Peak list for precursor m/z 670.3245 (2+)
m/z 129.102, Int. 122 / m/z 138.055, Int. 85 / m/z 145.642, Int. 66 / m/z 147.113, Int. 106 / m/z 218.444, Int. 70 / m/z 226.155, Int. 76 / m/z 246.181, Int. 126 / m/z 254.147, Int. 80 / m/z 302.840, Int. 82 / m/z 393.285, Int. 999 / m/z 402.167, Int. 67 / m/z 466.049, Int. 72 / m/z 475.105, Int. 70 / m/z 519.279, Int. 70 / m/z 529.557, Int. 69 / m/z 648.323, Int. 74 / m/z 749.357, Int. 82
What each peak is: 246.18 (y2) | 129.10 (y1-H2O) | 147.11 (y1) | 749.36 (y7) | 254.15 (b3-H2O) | 648.32 (y6) | 519.28 (y5)
Rank 1: GTITAM(ox)TETGDVK, low / GTLTAM(ox)TETGDVK, low
Observed mass: 1338.634 Da

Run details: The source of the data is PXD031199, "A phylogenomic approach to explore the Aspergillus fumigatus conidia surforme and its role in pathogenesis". Conditions of this sample: material: conidial surface peptides (trypsin shaving); medium: potato dextrose agar. Enzyme: trypsin. Data acquired on Q Exactive HF.